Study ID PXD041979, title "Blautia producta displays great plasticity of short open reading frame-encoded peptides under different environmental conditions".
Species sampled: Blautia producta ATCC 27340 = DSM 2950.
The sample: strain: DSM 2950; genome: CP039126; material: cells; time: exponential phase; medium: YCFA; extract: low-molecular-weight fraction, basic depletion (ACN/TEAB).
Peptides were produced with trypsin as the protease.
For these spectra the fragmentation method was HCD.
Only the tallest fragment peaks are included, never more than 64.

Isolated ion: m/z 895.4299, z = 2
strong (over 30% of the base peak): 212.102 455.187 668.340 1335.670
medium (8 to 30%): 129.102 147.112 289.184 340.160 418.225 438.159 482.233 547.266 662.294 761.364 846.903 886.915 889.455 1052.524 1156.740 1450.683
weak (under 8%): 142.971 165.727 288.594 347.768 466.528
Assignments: 129.10: y1-H2O; 147.11: y1; 212.10: b2; 289.18: y3; 340.16: b3; 418.23: y4; 438.16: b4-NH3; 455.19: b4; 547.27: y5; 662.29: y6; 668.34: y12^2; 761.36: y7; 846.90: y15^2; 886.92: parent-NH3^2; 889.46: y8; 1052.52: y9; 1335.67: y12; 1450.68: y13
Sequence: PNQDPSVYKVDEEAAK
Assignment confidence: 99%
Could also be: none in contention
Modifications: none | Molecular formula: C77H120N20O29 | Calculated monoisotopic mass: 1788.8530 Da | Mass error: -4.3 ppm | Cleavages seen: 12 of 15 | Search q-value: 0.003 | From protein: Small ribosomal subunit protein bS16 (rpsP, A0ABX6J5R7) | Residues: 42-57 | Protein's organism: Blautia producta | Precursor neutral mass: 1788.845 Da | Residues the ladder does not order: P5-V7